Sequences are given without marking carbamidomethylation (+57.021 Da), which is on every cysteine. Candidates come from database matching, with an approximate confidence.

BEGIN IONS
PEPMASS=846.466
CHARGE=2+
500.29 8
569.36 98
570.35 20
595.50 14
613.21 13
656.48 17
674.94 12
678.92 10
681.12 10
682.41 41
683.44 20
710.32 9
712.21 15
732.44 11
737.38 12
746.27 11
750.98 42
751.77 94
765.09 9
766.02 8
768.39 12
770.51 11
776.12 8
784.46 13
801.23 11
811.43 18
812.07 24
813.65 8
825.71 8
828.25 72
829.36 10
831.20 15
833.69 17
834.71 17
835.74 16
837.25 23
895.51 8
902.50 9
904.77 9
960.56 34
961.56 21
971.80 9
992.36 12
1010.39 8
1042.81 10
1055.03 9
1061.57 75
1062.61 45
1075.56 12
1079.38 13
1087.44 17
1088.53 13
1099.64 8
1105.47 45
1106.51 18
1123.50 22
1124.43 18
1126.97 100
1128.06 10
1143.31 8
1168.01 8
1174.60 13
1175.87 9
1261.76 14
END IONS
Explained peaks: {"569.36": "y5", "682.41": "y6", "960.56": "y8", "1061.57": "y9", "1174.60": "y10", "1261.76": "y11", "732.44": "b7", "1010.39": "b9", "1123.50": "b10", "500.29": "b5-H2O", "613.21": "b6-H2O", "992.36": "b9-H2O", "1105.47": "b10-H2O", "570.35": "y5 M+1", "683.44": "y6 M+1", "961.56": "y8 M+1", "1062.61": "y9 M+1", "1106.51": "b10-H2O M+1", "1124.43": "b10 M+1"}
Leading candidate: TIDTSITDYLPALIR
Posterior probability: 0.90
Share of listed intensity explained: 40%; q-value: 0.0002; Protein: Tubulin--tyrosine ligase-like protein 12 SET-like domain-containing protein (KP509_26G055800, A0A8T2RN94); Location: 653-667; Protein's organism: Ceratopteris richardii; Order not shown by the fragments: T1-T4, D8-Y9, P11-R15

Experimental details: The sample comes from Ceratopteris richardii. Native protein complexes of fern (Ceratopteris richardii) frond extract were separated by size exclusion chromatography to profile co-fractionating proteins. Runs are consecutive fractions of a single separation, with no treatment comparison. The sample: run type: fraction series; material: frond extract; extract: native extract, size exclusion chromatography. Protease: trypsin. The mass spectrometer was Orbitrap Fusion. Low-resolution MS/MS; allow 0.5 m/z on fragment masses.